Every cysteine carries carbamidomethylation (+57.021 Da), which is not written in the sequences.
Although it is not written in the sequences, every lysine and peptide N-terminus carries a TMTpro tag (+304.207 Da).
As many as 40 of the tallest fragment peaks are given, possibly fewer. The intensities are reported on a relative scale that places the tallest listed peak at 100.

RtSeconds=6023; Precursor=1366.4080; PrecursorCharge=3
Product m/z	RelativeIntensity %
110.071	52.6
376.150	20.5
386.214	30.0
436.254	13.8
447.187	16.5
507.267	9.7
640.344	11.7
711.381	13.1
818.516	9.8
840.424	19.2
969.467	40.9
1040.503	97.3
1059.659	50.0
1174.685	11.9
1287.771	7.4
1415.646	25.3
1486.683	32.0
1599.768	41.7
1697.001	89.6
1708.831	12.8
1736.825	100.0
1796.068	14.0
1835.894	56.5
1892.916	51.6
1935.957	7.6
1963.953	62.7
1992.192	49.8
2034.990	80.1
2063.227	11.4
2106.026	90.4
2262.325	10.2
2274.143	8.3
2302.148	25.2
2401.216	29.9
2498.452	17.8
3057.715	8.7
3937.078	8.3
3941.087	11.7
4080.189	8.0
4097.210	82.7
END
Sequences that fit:
1) MGFAEEAPYDAIHVGAAAPVVPQALIDQLKPGGR (0.99)
Mods: only the fixed ones | Formula: C173[13C]14H296N44[15N]4O52S | Monoisotopic mass: 4096.2065 Da | Precursor mass error: -1.1 ppm | Intensity explained: 97% | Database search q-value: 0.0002 | Protein: Protein-L-isoaspartate(D-aspartate) O-methyltransferase (Pcmt1, P22062) | Protein positions: 145-178 | Neutral mass: 4096.202 Da
Fragment assignments:
b13 1736.825
b7 1040.503
b18 2106.026
y13 1697.001
precursor 4097.210
b17 2034.990
b16 1963.953
b14 1835.894
imm(H) 110.071
b15 1892.916
y7 1059.659
y16 1992.192
b12 1599.768
b6 969.467
b11 1486.683
y4 386.214
b21 2401.216
b10 1415.646
b20 2302.148
int. PYD 376.150
b5 840.424
y22 2498.452
int. APYD 447.187
y14 1796.068
b1 436.254
b4 711.381
a13 1708.831
y8 1174.685
b3 640.344
y17 2063.227
y20 2262.325
y5 818.516
y27 3057.715
a20 2274.143
a16 1935.957
y9 1287.771

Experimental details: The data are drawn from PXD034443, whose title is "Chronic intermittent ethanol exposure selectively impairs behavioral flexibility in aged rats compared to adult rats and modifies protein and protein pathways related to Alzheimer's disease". This one is from Rattus norvegicus. The sample: material: hippocampus; time: young adult (8 weeks old at start); tmt mix: ethanol gavage and water gavage rats; fraction: 9. Enzyme: trypsin. For these measurements the instrument was Q Exactive HF.